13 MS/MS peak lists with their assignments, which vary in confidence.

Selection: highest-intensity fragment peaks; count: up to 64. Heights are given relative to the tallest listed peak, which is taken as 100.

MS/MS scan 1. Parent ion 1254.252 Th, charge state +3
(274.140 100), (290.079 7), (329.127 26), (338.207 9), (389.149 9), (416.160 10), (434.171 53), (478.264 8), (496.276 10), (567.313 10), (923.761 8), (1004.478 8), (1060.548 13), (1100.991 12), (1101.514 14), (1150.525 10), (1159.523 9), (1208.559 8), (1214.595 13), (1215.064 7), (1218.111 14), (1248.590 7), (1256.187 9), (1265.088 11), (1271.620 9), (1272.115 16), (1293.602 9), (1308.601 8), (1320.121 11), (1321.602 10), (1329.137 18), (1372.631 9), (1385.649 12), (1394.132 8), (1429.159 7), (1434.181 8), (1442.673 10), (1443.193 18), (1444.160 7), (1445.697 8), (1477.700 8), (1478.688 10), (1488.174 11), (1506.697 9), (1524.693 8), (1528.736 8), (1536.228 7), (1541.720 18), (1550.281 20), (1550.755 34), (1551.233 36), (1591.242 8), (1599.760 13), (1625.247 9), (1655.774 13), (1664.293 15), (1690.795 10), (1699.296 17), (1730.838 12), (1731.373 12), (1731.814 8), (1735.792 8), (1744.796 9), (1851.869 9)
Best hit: EILGTAQSVGC[Carbamidomethyl]NVDGRH[Carbamidomethyl]PHDIIDDINSGAVEC[Carbamidomethyl]PAS
Conf.: very low
Runners-up: EILGTAQSVGC[Carbamidomethyl]NVDGRHPH[Carbamidomethyl]DIIDDINSGAVEC[Carbamidomethyl]PAS (very low); EILGTAQSVGC[Carbamidomethyl]NVD[Carbamidomethyl]GRHPHDIIDDINSGAVEC[Carbamidomethyl]PAS (very low)
Too few site-determining ions to place the modification firmly.
Annotated peaks (top candidate):
y3 274.140
y4 434.171
int. C[Carbamidomethyl]PA 329.127
b24^2+ 1329.137
b29-17^2+ 1541.720
b23^2+ 13C 1272.115
b31^2+ 1664.293
b31-17^2+ 1655.774
b30^2+ 1599.760
b20^2+ 1100.991
b25^2+ 1385.649
b24-18^2+ 1320.121
y4-18 416.160
b6-18 567.313
b26^2+ 1442.673
y21-17^2+ 1150.525
b5-18 496.276
b17 1851.869
b23^2+ 1271.620
int. VEC[Carbamidomethyl] 389.149
b3-18 338.207
b30-17^2+ 1591.242
y28^2+ 1524.693
y25-18^2+ 1394.132
b32-17^2+ 1735.792
b27-17^2+ 1477.700
b26-17^2+ 1434.181
int. EC[Carbamidomethyl] 290.079
precursor-17^3+ 1248.590

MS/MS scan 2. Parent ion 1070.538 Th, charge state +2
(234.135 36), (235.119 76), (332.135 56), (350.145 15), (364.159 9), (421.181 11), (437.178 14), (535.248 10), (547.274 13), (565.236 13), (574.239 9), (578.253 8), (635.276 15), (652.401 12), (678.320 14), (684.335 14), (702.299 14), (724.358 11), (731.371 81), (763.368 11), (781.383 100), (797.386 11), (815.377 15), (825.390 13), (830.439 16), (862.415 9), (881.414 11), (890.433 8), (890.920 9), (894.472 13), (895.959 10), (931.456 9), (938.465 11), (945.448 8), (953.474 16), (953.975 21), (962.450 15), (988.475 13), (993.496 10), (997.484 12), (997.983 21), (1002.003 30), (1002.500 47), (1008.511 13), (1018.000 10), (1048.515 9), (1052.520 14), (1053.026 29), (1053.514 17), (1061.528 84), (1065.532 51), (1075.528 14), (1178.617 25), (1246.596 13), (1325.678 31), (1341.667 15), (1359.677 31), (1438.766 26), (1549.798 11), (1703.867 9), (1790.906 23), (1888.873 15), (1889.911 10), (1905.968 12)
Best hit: HPDSHQLFIGNLPHE[Carbamidomethyl]VDK
Conf.: moderate
Runners-up: HPDSHQLFIGNLPH[Carbamidomethyl]EVDK (very low)
Too few site-determining ions to place the modification firmly.
Annotated peaks (top candidate):
y6 781.383
precursor-18^2+ 1061.528
b2 235.119
b3-18 332.135
y9 1065.532
y17^2+ 13C 1002.500
y11 1325.678
b12 1359.677
y17^2+ 1002.003
y12 1438.766
y10 1178.617
y15 1790.906
b17^2+ 13C 997.983
y16^2+ 13C 953.975
y16^2+ 953.474
b7 815.377
b12-18 1341.667
b3 350.145
int. PHE[Carbamidomethyl]VD 635.276
b8 962.450
b9 1075.528
int. PDSHQL 678.320
b6 702.299
y5 684.335
b4 437.178
y8 1008.511
int. PDSHQ 565.236
y7 894.472
b17-18^2+ 988.475
y4 547.274
b11 1246.596
b17^2+ 997.484
y16 1905.968
y6-18 763.368
b15-18^2+ 881.414
int. PHE[Carbamidomethyl] 421.181
b14^2+ 797.386
y13-17 1549.798
y17-17^2+ 993.496
y15^2+ 895.959
b5 574.239
y14 1703.867
y9-17 1048.515
b16-17^2+ 931.456
b15^2+ 890.433

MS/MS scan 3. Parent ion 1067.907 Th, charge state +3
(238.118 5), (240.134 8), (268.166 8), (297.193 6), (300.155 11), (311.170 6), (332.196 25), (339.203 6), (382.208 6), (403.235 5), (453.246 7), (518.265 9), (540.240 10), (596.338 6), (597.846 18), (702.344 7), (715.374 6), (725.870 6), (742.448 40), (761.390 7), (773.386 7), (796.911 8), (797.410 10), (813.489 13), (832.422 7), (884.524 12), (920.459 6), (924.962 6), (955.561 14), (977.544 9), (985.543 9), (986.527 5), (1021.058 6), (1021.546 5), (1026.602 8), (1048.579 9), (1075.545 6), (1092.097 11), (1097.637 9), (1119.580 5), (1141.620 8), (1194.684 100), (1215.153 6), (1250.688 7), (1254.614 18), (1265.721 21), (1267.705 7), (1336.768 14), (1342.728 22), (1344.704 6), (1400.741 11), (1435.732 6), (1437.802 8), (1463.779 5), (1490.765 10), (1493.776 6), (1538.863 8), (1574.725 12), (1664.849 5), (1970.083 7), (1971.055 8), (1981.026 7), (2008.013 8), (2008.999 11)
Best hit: not identified

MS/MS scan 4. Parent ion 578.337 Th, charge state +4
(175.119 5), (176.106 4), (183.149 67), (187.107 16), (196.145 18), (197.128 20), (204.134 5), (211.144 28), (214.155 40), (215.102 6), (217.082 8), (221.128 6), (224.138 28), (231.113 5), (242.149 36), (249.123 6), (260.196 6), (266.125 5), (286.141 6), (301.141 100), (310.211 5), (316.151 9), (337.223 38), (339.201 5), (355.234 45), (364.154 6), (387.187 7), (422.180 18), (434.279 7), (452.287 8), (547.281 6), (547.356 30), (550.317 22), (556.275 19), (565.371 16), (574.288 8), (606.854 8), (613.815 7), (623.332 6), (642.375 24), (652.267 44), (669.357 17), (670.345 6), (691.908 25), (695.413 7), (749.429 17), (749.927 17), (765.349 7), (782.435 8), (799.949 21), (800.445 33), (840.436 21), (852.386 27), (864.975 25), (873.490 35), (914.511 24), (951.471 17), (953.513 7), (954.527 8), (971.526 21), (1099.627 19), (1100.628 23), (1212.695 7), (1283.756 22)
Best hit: QLIPIFTDVALKFEH[Carbamidomethyl]QLIK
Conf.: very low
Runners-up: QLIPIFTDVALKFEHQLIK[Carbamidomethyl] (very low); QLIPIFTDVALK[Carbamidomethyl]FEHQLIK (very low); QLIPIFTDVALKFE[Carbamidomethyl]HQLIK (very low)
Too few site-determining ions to place the modification firmly.
Annotated peaks (top candidate):
int. IP-28 183.149
b3 355.234
a2 214.155
b3-18 337.223
b2 242.149
y14^2+ 873.490
y13^2+ 13C 800.445
b5-18 547.356
b2-18 224.138
int. IP 211.144
y14-17^2+ 864.975
y11^2+ 691.908
y10^2+ 642.375
y8 13C 1100.628
y10 1283.756
y8^2+ 550.317
y7 971.526
y13^2+ 799.949
y8 1099.627
y12^2+ 13C 749.927
y12^2+ 749.429
b5 565.371
int. DV-28 187.107
int. TDV 316.151
y9^2+ 606.854
int. PIFTD 574.288
b4 452.287
int. TD 217.082
y9 1212.695
y7-18 953.513
b4-18 434.279
y5 695.413
int. TDVA 387.187
int. DV 215.102
int. FT 249.123
int. FT-28 221.128
y2 260.196
int. DVA 286.141
int. FT-18 231.113

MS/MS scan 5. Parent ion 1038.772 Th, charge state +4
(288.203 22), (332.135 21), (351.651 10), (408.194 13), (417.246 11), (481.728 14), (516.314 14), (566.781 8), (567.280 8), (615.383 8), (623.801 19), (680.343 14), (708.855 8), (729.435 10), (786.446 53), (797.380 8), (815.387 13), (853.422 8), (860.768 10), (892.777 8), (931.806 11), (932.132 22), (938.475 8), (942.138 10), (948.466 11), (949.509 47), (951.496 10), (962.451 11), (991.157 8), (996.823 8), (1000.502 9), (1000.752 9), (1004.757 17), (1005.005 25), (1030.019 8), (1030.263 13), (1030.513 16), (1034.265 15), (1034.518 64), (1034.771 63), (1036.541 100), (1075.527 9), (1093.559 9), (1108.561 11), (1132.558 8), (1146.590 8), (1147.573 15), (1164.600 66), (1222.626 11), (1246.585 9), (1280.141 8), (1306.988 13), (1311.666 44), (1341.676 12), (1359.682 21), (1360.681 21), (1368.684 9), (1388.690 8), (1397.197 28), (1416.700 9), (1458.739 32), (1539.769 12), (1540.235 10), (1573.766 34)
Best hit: HPDSHQLFIGNLPHEVDK[Carbamidomethyl]SELKDFFQSYGNVVELR
Conf.: very low
Runners-up: HPDSHQLFIGNLPHEVDKSELK[Carbamidomethyl]DFFQSYGNVVELR (very low); HPDSHQLFIGNLPHEVDKSE[Carbamidomethyl]LKDFFQSYGNVVELR (very low); HPDSHQLFIGNLPHEVD[Carbamidomethyl]KSELKDFFQSYGNVVELR (very low)
Too few site-determining ions to place the modification firmly.
Annotated peaks (top candidate):
y9 1036.541
y10 1164.600
precursor-17^4+ 1034.518
precursor-17^4+ 13C 1034.771
y7 786.446
y8 949.509
y11 1311.666
y13 1573.766
y12 1458.739
y23^2+ 1397.197
y2 288.203
b12 13C 1360.681
b3-18 332.135
b12 1359.682
b11^2+ 623.801
precursor-18^4+ 1034.265
y10-17 1147.573
b8^2+ 481.728
y4 516.314
b12^2+ 680.343
b7^2+ 408.194
b7 815.387
b12-18 1341.676
y3 417.246
y23^3+ 931.806
y18^2+ 1108.561
b8 962.451
b6^2+ 351.651
b9 1075.527
b11 1246.585
b10 1132.558
b10^2+ 13C 567.280
b10^2+ 566.781
y10-18 1146.590
y23-17^2+ 1388.690
b25^3+ 996.823
y5 615.383
y21^2+ 1280.141

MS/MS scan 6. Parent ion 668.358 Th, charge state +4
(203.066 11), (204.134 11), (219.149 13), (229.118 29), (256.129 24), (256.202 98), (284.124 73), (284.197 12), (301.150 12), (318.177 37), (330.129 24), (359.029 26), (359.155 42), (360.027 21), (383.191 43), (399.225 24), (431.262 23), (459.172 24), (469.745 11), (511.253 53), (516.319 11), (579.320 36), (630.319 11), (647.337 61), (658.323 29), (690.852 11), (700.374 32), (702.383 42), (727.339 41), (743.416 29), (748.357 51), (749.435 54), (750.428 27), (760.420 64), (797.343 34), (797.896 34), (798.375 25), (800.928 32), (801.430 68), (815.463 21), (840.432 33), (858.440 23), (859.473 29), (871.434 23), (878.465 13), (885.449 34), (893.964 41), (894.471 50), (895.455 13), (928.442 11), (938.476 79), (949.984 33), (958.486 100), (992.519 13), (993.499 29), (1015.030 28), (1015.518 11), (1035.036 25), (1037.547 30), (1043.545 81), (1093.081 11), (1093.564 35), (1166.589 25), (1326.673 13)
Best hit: [Carbamidomethyl]-ILDSVGIEADDDRLNKVISELNGK
Conf.: low
Runners-up: ILD[Carbamidomethyl]SVGIEADDDRLNKVISELNGK (very low)
Too few site-determining ions to place the modification firmly.
Annotated peaks (top candidate):
y17^2+ 958.486
a2 256.202
y19^2+ 1043.545
y7 760.420
y6 647.337
y16^2+ 13C 894.471
int. DSVG 359.155
y16^2+ 893.964
y3 318.177
y16-17^2+ 885.449
y17-17^2+ 949.984
y14^2+ 800.928
y8 859.473
y13^2+ 743.416
y18^2+ 1015.030
y19-17^2+ 1035.036
b3 399.225
y4 431.262
y15^2+ 858.440
y3-17 301.150
b2 284.197
y20^2+ 1093.081
y2 204.134
y6-17 630.319

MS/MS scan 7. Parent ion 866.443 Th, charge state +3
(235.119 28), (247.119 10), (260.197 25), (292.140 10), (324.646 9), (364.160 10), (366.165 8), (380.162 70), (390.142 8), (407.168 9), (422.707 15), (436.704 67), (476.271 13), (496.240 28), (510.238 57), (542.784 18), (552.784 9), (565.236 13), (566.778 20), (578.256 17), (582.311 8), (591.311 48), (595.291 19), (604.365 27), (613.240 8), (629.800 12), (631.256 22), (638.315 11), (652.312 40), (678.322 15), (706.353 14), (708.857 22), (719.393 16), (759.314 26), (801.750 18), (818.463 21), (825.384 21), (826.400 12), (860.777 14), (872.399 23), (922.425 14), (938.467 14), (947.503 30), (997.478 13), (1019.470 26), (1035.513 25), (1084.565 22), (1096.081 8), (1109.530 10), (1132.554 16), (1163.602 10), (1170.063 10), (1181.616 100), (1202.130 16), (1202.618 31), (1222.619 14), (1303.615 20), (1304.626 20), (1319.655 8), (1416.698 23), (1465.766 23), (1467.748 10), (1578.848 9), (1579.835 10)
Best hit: [Carbamidomethyl]-HPDSHQLFIGNLPHEVDKSELK
Conf.: low
Runners-up: H[Carbamidomethyl]PDSHQLFIGNLPHEVDKSELK (very low)
Too few site-determining ions to place the modification firmly.
Annotated peaks (top candidate):
y10 1181.616
b6^2+ 380.162
b7^2+ 436.704
b8^2+ 510.238
y10^2+ 591.311
b11^2+ 652.312
y8 947.503
int. PH 235.119
y5 604.365
b6 759.314
b8 1019.470
y2 260.197
b7 872.399
y13 1465.766
b12 1416.698
b12^2+ 708.857
y9 1084.565
b5 631.256
y7 818.463
b9^2+ 566.778
b11 13C 1304.626
b11 1303.615
b10^2+ 595.291
y21^3+ 801.750
y9^2+ 542.784
int. PHEVD 578.256
y6 719.393
b9 1132.554
int. PDSHQL 678.322
int. PHEVDK 706.353
b17^2+ 997.478
int. PDSHQ 565.236
y4 476.271
int. PHE 364.160
y10-18 1163.602
b2 292.140
b3 407.168
y14 1578.848
y19^2+ 1096.081
y10-18^2+ 582.311

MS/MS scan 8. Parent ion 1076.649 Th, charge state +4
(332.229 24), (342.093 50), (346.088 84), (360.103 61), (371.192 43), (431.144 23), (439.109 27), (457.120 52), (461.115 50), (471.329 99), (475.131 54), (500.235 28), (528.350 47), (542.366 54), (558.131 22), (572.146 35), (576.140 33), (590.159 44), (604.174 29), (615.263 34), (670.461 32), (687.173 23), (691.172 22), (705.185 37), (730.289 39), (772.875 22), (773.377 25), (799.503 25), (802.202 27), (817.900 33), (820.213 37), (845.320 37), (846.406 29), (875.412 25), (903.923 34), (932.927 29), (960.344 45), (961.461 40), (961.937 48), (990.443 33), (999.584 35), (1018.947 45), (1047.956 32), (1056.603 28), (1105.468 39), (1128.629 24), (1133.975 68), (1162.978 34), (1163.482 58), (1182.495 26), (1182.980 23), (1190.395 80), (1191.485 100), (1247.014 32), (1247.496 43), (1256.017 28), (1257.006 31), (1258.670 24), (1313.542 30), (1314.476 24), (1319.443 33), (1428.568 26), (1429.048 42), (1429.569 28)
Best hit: LAADEDDDDDDEEDDDE[Carbamidomethyl]DDDDDDFDDEEAEEKAPVKK
Conf.: very low
Runners-up: LAADEDDDDDDEEDDDED[Carbamidomethyl]DDDDDFDDEEAEEKAPVKK (very low); LAADEDDDDDDEEDDDEDD[Carbamidomethyl]DDDDFDDEEAEEKAPVKK (very low); LAADEDDDDDDEEDDD[Carbamidomethyl]EDDDDDDFDDEEAEEKAPVKK (very low)
Too few site-determining ions to place the modification firmly.
Annotated peaks (top candidate):
y4 471.329
int. DDD 346.088
b11 1190.395
int. DED 360.103
y20^2+ 13C 1163.482
y5 542.366
int. DEDD 475.131
int. DDDD 461.115
int. DED-18 342.093
b9 960.344
b4 371.192
y21-17^2+ 1247.496
b7 730.289
y19^2+ 1105.468
b8 845.320
y9 999.584
y20^2+ 1162.978
b6 615.263
y17^2+ 990.443
b12 1319.443
y14^2+ 817.900
y6 670.461
y18^2+ 1047.956
y21-18^2+ 1247.014
y16^2+ 932.927
y21^2+ 1256.017
b5 500.235
y24^2+ 1428.568
y15^2+ 875.412
y7 799.503
y10 1128.629
int. ADED 431.144

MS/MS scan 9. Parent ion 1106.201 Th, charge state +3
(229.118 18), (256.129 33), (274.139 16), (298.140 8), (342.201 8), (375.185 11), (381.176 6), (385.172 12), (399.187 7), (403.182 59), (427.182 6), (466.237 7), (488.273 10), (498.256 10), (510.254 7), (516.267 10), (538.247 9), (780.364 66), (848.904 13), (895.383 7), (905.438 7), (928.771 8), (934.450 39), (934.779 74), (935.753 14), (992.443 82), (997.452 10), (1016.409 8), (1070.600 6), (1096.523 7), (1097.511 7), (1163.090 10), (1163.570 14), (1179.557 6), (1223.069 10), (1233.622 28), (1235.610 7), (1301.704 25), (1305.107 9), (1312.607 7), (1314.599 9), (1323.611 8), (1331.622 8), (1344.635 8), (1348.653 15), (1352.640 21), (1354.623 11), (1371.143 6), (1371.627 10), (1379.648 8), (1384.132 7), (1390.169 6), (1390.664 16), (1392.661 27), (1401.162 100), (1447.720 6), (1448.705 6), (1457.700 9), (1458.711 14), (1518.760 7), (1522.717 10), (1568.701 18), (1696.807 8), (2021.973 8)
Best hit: not identified

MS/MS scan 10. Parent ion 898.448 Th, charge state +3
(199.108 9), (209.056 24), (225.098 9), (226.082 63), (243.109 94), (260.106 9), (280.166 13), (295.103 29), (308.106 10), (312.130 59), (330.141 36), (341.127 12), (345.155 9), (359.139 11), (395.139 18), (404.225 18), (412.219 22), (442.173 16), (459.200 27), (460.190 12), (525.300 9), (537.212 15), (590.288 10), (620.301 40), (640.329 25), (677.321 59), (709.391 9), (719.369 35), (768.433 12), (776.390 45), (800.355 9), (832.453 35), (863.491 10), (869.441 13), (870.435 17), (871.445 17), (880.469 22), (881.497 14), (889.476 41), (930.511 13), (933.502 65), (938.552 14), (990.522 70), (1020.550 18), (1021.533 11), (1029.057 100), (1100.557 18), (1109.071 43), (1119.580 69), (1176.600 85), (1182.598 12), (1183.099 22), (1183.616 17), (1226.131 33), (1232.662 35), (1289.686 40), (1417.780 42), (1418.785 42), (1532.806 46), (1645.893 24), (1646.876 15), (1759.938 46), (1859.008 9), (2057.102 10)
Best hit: NQSFC[Carbamidomethyl]PTVNLDKLWTLVSE[Carbamidomethyl]QTR
Conf.: low
Runners-up: NQSFC[Carbamidomethyl]PTVNLDK[Carbamidomethyl]LWTLVSEQTR (very low)
Too few site-determining ions to place the modification firmly.
Annotated peaks (top candidate):
y17^2+ 1029.057
b2 243.109
y9 1176.600
y8 990.522
b2-17 226.082
y5 677.321
b3-18 312.130
y14 1759.938
y12 1532.806
y6 776.390
y18^2+ 1109.071
y11 13C 1418.785
y11 1417.780
y7 889.476
y10 1289.686
b3 330.141
y20^2+ 1226.131
b4-18 459.200
int. PTVNLD 640.329
y13 1645.893
y14^2+ 880.469
int. PTVN 412.219
y19^2+ 13C 1183.099
y17-17^2+ 1020.550
int. SFC[Carbamidomethyl] 395.139
y3 404.225
y18-17^2+ 1100.557
y19^2+ 1182.598
int. C[Carbamidomethyl]PT-18 341.127
int. C[Carbamidomethyl]PT 359.139
y4 590.288
int. FC[Carbamidomethyl] 308.106
y17 2057.102
int. PTVNL 525.300
int. PT 199.108
y15 1859.008
b2-18 225.098
y11^2+ 709.391

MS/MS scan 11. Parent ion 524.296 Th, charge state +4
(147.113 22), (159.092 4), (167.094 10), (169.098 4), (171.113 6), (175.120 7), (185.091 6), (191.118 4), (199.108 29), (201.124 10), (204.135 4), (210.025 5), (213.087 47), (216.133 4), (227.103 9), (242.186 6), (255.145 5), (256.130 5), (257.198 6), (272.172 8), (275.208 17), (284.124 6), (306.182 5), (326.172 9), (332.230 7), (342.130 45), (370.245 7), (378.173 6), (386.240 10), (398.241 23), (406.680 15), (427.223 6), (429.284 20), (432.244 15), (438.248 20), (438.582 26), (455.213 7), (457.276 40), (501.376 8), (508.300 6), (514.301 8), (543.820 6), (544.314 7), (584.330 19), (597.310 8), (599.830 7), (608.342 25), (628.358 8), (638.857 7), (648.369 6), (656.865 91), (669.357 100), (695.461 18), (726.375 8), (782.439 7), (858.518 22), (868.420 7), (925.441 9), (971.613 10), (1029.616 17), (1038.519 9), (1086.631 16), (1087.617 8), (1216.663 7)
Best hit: SKGLAPDLPEDLYH[Carbamidomethyl]LIKK
Conf.: moderate
Annotated peaks:
b7 669.357
y10^2+ 656.865
int. PD 213.087
int. PED 342.130
b5 457.276
b2-17 199.108
y10^3+ 13C 438.582
y9^2+ 608.342
y6 858.518
y1 147.113
y10^3+ 438.248
a5 429.284
y5 695.461
y2 275.208
y8 1086.631
y7 971.613
b4 386.240
int. PE 227.103
b7-18^2+ 326.172
y4 501.376
int. DLPE 455.213
y9-17^2+ 599.830
int. KGLA 370.245
b8 782.439
int. APD 284.124
int. IK 242.186
y2-18 257.198
y8^2+ 543.820
int. GL 171.113
int. PD-28 185.091
b3-18 255.145
b3-17 256.130
int. AP 169.098
b2 216.133

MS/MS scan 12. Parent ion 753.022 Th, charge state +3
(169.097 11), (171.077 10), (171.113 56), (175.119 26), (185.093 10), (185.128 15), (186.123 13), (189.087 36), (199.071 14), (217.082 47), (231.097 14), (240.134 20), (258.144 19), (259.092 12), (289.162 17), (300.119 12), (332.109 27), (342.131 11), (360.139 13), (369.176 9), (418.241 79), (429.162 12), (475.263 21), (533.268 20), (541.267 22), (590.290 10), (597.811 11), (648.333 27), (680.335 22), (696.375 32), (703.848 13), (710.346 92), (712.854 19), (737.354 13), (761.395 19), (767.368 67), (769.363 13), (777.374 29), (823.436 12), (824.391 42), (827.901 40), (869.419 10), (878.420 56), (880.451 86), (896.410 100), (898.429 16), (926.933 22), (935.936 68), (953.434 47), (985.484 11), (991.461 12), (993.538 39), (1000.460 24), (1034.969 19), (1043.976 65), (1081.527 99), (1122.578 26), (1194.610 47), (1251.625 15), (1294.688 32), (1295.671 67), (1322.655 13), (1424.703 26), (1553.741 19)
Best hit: GLSEDTTEETLK[Carbamidomethyl]ESFDGSVR
Conf.: low
Runners-up: GLSEDTTEETLKE[Carbamidomethyl]SFDGSVR (very low)
Too few site-determining ions to place the modification firmly.
Annotated peaks (top candidate):
y8 896.410
y9 1081.527
y4 418.241
y16^2+ 935.936
y7 767.368
y18^2+ 1043.976
y15^2+ 878.420
b2 171.113
int. SE 217.082
y10 1194.610
y14^2+ 827.901
int. SE-28 189.087
y13^2+ 777.374
y11^2+ 648.333
int. SED 332.109
y12 1424.703
y1 175.119
y17^2+ 1000.460
y6 680.335
y16-18^2+ 926.933
y9^2+ 541.267
y5 533.268
b3-18 240.134
y12^2+ 712.854
y13 1553.741
y18-18^2+ 1034.969
b3 258.144
int. TE 231.097
int. SE-18 199.071
y12-18^2+ 703.848
int. TEE 360.139
int. EE 259.092
y17-18^2+ 991.461
y10^2+ 597.811
int. TEE-18 342.131
y15-18^2+ 869.419
b4-18 369.176

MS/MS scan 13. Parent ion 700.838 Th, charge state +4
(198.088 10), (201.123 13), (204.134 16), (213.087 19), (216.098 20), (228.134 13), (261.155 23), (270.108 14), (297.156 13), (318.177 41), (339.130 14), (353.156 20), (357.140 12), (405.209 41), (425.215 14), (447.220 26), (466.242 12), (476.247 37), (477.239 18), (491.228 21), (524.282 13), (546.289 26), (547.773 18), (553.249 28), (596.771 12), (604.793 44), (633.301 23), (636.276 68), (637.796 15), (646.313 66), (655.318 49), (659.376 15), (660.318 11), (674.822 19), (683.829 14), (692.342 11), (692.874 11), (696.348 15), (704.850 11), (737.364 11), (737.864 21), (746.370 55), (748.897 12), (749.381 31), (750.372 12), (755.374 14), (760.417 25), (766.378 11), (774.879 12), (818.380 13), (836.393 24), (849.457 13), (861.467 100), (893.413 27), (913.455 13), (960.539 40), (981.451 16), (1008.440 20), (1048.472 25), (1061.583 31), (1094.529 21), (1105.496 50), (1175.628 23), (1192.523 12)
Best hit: none found

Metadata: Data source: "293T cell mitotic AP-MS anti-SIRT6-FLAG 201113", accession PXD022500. The sample analysed here came from Homo sapiens. Conditions of this sample: strain: HEK293T; material: cells; treatment: paclitaxel (mitotic arrest); time: mitosis; medium: DMEM with 10% fetal bovine serum; extract: anti-FLAG immunoprecipitation, in-gel digest. The digesting enzyme was trypsin. Fragment spectra were generated by HCD and measured on Q Exactive HF.